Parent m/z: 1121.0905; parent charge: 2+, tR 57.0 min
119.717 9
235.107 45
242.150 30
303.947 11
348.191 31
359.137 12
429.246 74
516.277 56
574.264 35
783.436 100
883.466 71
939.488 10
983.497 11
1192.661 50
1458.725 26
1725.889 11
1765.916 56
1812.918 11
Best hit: SFLQPC[+57.0215]TSKPQAIPAVSPQGK 90%
Chemical formula: C99H161N27O30S | Monoisotopic mass: 2240.1623 Da | Error: +1.8 ppm | Explained intensity: 94% | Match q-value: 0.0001 | Source protein: DNA polymerase eta (Polh, Q9JJN0) | Order not fixed by the main ion series: S1-F2, P5-K9, P10-I13, P14-V16, P18-K21
Peak identities: b2 235.107; internal LQ 242.150; b3 348.191; internal PC[+57.0215]T 359.137; y4 429.246; y5 516.277; internal PC[+57.0215]TSK 574.264; y8 783.436; y17^2 883.466; y12 1192.661; b13 1458.725; b16 1725.889; y17 1765.916; b17 1812.918

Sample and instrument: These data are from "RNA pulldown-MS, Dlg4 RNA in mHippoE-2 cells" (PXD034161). The sample was prepared from Mus musculus. The sample: strain: mHippoE-2; material: hippocampal cell line lysate; extract: RNA pulldown, streptavidin-agarose, biotin elution. The proteins underwent trypsin digestion. Run on Q Exactive HF.